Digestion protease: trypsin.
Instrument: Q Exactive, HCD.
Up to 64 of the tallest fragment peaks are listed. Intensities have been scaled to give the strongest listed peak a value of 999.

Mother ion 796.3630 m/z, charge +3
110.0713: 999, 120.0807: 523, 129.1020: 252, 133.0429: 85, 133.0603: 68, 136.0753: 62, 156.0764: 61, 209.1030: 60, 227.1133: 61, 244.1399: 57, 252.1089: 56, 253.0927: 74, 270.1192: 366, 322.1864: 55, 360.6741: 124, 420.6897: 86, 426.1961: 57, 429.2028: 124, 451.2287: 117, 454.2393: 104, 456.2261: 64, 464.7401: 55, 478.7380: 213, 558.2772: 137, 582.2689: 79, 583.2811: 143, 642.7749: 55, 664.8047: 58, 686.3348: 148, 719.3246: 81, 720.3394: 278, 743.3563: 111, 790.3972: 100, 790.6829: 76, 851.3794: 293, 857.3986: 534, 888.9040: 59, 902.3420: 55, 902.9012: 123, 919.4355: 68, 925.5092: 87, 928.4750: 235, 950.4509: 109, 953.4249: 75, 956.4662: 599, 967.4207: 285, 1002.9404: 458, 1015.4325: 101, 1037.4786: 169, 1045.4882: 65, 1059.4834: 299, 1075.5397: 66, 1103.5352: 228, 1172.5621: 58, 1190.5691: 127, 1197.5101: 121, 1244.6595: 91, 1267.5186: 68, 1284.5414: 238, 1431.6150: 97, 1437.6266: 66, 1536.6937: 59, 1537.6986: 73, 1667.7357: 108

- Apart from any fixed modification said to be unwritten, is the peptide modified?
  Yes, it carries carbamidomethylation on C11.

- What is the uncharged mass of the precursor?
  2386.067 Da; that is (m/z − 1.00728) times 3.

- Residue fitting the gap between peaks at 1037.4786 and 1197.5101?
  Peak-to-peak difference 160.0315; matches cysteine (C) with carbamidomethylation, residue mass 160.0306.

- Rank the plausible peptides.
  1. SRWQQGNVFSC[Carbamidomethyl]SVMHEALHN, secure

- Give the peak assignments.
  110.0713 [immonium H], 956.4662 [b8], 857.3986 [b7], 120.0807 [immonium F], 1002.9404 [b17++], 270.1192 [y2], 1059.4834 [b18++], 851.3794 [y7], 967.4207 [b16++], 720.3394 [y6], 1284.5414 [y11], 928.4750 [a8], 1103.5352 [b9], 478.7380 [b8++], 1037.4786 [y9], 686.3348 [b5], 583.2811 [y5], 558.2772 [b4], 1190.5691 [b10], 429.2028 [b7++], 360.6741 [y6++], 902.9012 [b15++], 1197.5101 [y10], 451.2287 [int HEAL], 743.3563 [b6], 950.4509 [y8], 1667.7357 [b14], 454.2393 [y4], 1431.6150 [y12], 420.6897 [b7-NH3++], 133.0429 [immonium C(cam)], 719.3246 [b12++], 790.6829 [precursor-NH3+++], 253.0927 [y2-NH3], 1537.6986 [b13 isotope], 133.0603 [y1], 1267.5186 [y11-NH3], 1075.5397 [a9], 1437.6266 [b12], 227.1133 [b2-NH3], 1536.6937 [b13], 1172.5621 [b10-H2O], 244.1399 [b2], 426.1961 [y7++], 252.1089 [y2-H2O], 322.1864 [int ALH], 642.7749 [y11++]

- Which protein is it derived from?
  Immunoglobulin gamma-1 heavy chain (P0DOX5), residues 417 to 436; the same sequence is also encoded elsewhere (other genes: 2).

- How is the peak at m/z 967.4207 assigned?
  m/z 967.4207 is due to b16++, that is, the first 16 residues (SRWQQGNVFSCSVMHE), charge 2+.

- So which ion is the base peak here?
  The ion immonium H accounts for m/z 110.0713: the immonium ion of histidine.

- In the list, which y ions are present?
  y1, y2, y4, y5, y6, y7, y8, y9, y10, y11 and y12.